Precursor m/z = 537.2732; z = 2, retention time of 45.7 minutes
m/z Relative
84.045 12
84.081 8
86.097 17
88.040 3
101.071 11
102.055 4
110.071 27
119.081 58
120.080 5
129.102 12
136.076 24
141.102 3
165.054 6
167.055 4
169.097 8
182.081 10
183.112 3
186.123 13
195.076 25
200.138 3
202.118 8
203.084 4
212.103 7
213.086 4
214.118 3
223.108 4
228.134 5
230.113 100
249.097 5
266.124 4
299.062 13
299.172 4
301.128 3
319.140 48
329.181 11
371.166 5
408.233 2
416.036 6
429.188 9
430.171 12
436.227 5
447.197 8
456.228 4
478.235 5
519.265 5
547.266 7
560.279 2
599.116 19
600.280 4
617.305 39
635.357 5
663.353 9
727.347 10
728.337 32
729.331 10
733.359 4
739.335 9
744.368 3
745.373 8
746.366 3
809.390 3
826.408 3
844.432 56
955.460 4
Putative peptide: TQVQGLQHY, 99%
Modifications: none
Intensity explained: 62%
Backbone bonds with an ion: 7 of 8
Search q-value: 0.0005
Protein match: Formin-binding protein 4 (FNBP4, Q8N3X1)
Protein's organism: Homo sapiens
Fragment assignments: 230.113 = b2 | 844.432 = y7 | 319.140 = y2 | 617.305 = y5 | 728.337 = y6-NH3 | 110.071 = imm(H) | 136.076 = imm(Y) | 86.097 = imm(L/I) | 430.171 = y3-NH3 | 84.045 = imm(Q-NH3) | 101.071 = imm(Q) | 329.181 = b3 | 182.081 = y1 | 429.188 = y3-H2O | 447.197 = y3 | 202.118 = a2 | 212.103 = b2-H2O | 478.235 = y8-NH3^2 | 228.134 = int QV | 436.227 = int GLQH | 266.124 = int QH | 955.460 = y8-NH3 | 213.086 = b2-NH3 | 299.172 = int QGL | 600.280 = y5-NH3 | 200.138 = int QV-CO | 301.128 = y2-H2O | 560.279 = y4

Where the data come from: Sample origin: Homo sapiens. No protease step here; the peptides were measured undigested. What were the spectra measured on? orbitrap.